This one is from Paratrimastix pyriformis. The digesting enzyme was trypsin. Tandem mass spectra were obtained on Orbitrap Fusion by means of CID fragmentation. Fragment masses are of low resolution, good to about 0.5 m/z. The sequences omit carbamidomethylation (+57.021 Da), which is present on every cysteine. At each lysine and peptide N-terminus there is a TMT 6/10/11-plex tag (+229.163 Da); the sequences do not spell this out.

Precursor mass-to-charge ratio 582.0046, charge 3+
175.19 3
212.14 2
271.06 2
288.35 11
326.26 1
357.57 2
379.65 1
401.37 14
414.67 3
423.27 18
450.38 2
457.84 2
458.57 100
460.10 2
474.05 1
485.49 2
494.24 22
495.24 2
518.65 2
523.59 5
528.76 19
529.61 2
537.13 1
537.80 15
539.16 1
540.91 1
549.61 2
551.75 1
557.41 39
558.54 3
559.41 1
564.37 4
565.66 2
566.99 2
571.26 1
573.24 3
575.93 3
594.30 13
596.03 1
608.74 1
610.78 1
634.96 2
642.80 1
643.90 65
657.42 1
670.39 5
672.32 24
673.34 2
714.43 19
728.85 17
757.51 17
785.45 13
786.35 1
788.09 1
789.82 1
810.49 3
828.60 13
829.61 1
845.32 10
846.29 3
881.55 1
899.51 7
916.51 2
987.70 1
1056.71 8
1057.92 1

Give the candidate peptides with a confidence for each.
- ALGDAGMAASLVGLLR (almost certain)

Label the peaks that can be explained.
m/z 458.57: y_4 or b_8^2
m/z 643.90: b_12^2
m/z 557.41: y_5
m/z 672.32: b_13^2
m/z 494.24: b_9^2
m/z 528.76: b_10-18^2
m/z 714.43: b_6
m/z 423.27: b_7^2
m/z 757.51: y_7
m/z 728.85: b_14^2
m/z 537.80: b_10^2
m/z 401.37: y_3
m/z 828.60: y_8
m/z 785.45: b_15^2
m/z 594.30: b_11^2
m/z 288.35: y_2
m/z 845.32: b_7
m/z 1056.71: b_10-18
m/z 899.51: y_9
m/z 670.39: y_6
m/z 414.67: y_8^2
m/z 810.49: y_8-18
m/z 175.19: y_1
m/z 558.54: y_5 13C
m/z 846.29: b_7 13C
m/z 634.96: b_12-18^2
m/z 485.49: b_9-18^2
m/z 829.61: y_8 13C

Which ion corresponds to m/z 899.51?
m/z 899.51 represents y_9, namely the last 9 residues (AASLVGLLR), charge 1+.

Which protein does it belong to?
Uncharacterized protein (PAPYR_4855, A0ABQ8UMS7), residues 634 to 649.